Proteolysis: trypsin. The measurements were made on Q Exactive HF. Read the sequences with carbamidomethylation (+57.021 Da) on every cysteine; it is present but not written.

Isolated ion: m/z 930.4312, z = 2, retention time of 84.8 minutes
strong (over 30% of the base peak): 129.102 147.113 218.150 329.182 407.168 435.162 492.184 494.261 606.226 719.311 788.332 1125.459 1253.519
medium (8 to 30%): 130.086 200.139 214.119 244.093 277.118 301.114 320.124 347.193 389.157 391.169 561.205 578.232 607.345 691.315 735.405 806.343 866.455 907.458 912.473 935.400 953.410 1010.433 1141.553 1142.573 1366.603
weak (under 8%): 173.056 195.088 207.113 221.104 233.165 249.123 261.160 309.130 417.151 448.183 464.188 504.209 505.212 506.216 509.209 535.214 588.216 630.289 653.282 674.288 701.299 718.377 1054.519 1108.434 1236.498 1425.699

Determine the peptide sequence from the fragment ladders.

The precursor, m/z 930.4312 with charge state 2+, has neutral mass 1858.848 Da.

From a start of water plus a proton (19.018), the y ions read from the C-terminal end:
y1 147.113: +128.095 = K
y2 218.150: +71.037 = A
y3 347.193: +129.043 = E
y4 494.261: +147.068 = F
y5 607.345: +113.084 = L/I
y6 735.405: +128.060 = Q
y8 907.458: +172.053 = possibly D + G (order not shown)
y9 1054.519: +147.061 = F
y10 1141.553: +87.034 = S
y(n) 1425.699: +284.146 = possibly F + H, or Q + R (order not shown)
MH+ minus the last y ion: 434.16 = a gap, left open

The b series goes from the N-terminus, and its starting value is a proton (1.007):
b(n) 435.162: +434.155 = a gap, left open
b(n) 492.184: +57.022 = G
b(n) 606.226: +114.042 = N
b(n) 719.311: +113.085 = L/I
b(n) 806.343: +87.032 = S
b(n) 953.410: +147.067 = F
b(n) 1010.433: +57.023 = G
b(n) 1125.459: +115.026 = D
b(n) 1253.519: +128.060 = Q
b(n) 1366.603: +113.084 = L/I

What the steps support is (434.155 Da)GNLSFGDQLFEAK; they leave the rest open. Mass does not tell L from I, so L stands for either.

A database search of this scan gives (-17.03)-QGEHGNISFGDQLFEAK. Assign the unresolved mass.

434.155 = (-17.03)-QGEH (calculated 434.155)
The peptide's calculated mass is 1858.849 Da.

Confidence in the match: 0.99
What each peak is: y(1) +K at 147.113 | y(2) +A at 218.150 | y(3) +E at 347.193 | y(4) +F at 494.261 | y(5) +L at 607.345 | y(6) +Q at 735.405 | y(8) +GD at 907.458 | y(9) +F at 1054.519 | y(10) +S at 1141.553 | y(13) +GNI at 1425.699 | b(4) at 435.162 | b(5) +G at 492.184 | b(6) +N at 606.226 | b(7) +I at 719.311 | b(8) +S at 806.343 | b(9) +F at 953.410 | b(10) +G at 1010.433 | b(11) +D at 1125.459 | b(12) +Q at 1253.519 | b(13) +L at 1366.603 | y(1)-H2O at 129.102 | y(1)-NH3 at 130.086 | y(2)-H2O at 200.139 | y(3)-H2O at 329.182 | y(6)-NH3 at 718.377 | b(4)-H2O at 417.151 | b(6)-H2O at 588.216 | b(7)-H2O at 701.299 | b(8)-H2O at 788.332 | b(9)-H2O at 935.400 | b(11)-NH3 at 1108.434 | b(12)-NH3 at 1236.498 | a(4) at 407.168 | a(5) at 464.188 | a(6) at 578.232 | a(7) at 691.315 | int(GD) at 173.056 | int(HG) at 195.088 | int(LF-CO) at 233.165 | int(DQ) at 244.093 | int(FE-CO) at 249.123 | int(LF) at 261.160 | int(FE) at 277.118 | int(GDQ) at 301.114 | int(HGN) at 309.130 | int(FGD) at 320.124 | int(FGDQ) at 448.183